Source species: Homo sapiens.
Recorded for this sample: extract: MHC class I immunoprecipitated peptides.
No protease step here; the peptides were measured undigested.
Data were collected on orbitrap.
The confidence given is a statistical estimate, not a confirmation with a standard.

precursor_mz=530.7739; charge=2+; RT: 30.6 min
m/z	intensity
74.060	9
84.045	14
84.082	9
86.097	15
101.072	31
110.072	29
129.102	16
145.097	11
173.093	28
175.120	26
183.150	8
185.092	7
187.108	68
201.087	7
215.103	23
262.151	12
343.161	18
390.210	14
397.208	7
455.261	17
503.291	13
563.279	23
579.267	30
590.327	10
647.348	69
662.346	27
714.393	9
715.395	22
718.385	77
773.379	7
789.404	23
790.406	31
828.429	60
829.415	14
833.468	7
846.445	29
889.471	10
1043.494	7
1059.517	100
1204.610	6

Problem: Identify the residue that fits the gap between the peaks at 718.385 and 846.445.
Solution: The step is 128.060; glutamine (Q) has residue mass 128.059 and matches it.

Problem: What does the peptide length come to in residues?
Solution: The peptide is 10 residues long.

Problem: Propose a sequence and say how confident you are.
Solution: {"DVQAGSLQSR": "confident, 99%"}

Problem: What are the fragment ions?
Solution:
imm Q-NH3 84.045
imm L/I 86.097
imm Q 101.072
y1 175.120
a2 187.108
b2 215.103
y2 262.151
b3 343.161
y3 390.210
y4 503.291
y5 590.327
y6 647.348
y7 718.385
y8-H2O 828.429
y8-NH3 829.415
y8 846.445

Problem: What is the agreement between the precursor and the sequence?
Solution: Error in ppm: +2.2 (calculated m/z 530.7727).